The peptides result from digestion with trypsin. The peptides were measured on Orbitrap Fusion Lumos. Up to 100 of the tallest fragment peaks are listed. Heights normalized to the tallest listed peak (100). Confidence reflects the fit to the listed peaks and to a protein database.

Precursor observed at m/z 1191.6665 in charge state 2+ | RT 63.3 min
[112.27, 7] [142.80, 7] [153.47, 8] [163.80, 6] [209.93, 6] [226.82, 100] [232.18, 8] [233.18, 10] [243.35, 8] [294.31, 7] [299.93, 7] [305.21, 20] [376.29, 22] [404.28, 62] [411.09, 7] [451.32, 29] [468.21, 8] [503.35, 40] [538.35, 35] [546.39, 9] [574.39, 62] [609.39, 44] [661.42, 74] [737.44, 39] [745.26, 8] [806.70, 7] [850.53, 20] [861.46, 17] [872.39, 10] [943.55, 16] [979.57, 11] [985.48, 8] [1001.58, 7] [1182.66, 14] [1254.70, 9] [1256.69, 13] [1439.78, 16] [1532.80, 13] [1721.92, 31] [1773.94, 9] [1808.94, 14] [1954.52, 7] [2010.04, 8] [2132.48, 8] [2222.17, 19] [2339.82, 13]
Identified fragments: {"661.42": "b4", "404.28": "b1", "574.39": "b3", "609.39": "y3", "503.35": "b2", "737.44": "y4", "538.35": "y2", "1721.92": "y13", "451.32": "y1", "376.29": "a1", "850.53": "y5", "305.21": "whole tag", "861.46": "y13 2+", "943.55": "b7", "1439.78": "y10", "1808.94": "y14", "1182.66": "precursor-H2O 2+", "1532.80": "b12", "1256.69": "b10", "979.57": "y6", "1254.70": "y8", "1773.94": "b14", "546.39": "a3"}
Top candidate: [+304.2071]-VVASPGQGQQFEIQASK[+304.2071] (confidence 0.99)
Modified residues: a TMTpro tag on the N-terminus and a TMTpro tag on K17 | Monoisotopic mass: 2381.3200 Da | Precursor error: -0.7 ppm | Backbone bonds with an ion: 13 of 16 | Measured neutral mass: 2381.318 Da | Order taken from the database: P5-Q7, G8-Q9